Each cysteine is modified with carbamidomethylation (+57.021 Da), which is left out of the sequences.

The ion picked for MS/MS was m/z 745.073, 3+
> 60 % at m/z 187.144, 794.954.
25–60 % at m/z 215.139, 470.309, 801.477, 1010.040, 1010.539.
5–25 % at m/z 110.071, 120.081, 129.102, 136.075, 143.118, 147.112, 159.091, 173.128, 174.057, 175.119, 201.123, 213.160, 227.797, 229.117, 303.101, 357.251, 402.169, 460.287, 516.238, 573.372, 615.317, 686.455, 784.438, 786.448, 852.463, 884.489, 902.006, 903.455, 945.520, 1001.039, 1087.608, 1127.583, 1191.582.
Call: TLESVDPLGGLNTIDILTAIR + a sodium ion in place of a proton (+21.982 Da) (site open) 40%; or another sequence or form 60%
Neutral mass: 2232.197 Da
Marked peaks:
y1: 175.12
a2: 187.14
int(ID-CO): 201.12
b2: 215.14
int(ID): 229.12
y4: 460.29
y5: 573.37
y6: 686.46
y7: 801.48
y16²⁺: 852.46
y17²⁺: 902.01
y18²⁺: 945.52
y19-H2O²⁺: 1001.04
y19²⁺: 1010.04
y19²⁺+i: 1010.54

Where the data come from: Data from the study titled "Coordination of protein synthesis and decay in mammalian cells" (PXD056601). The origin of the sample is Mus musculus. The study asks how changes in global protein synthesis rates alter protein degradation and dilution rates in mammalian cells. It combines live-cell imaging and modelling with label-free proteomics of mouse fibroblasts (NIH/3T3) and mouse embryonic stem cells (CGR8) treated with cycloheximide or DMSO vehicle. Enzyme used for proteolysis: trypsin. Instrument: Orbitrap Exploris 480 (fragmentation by HCD).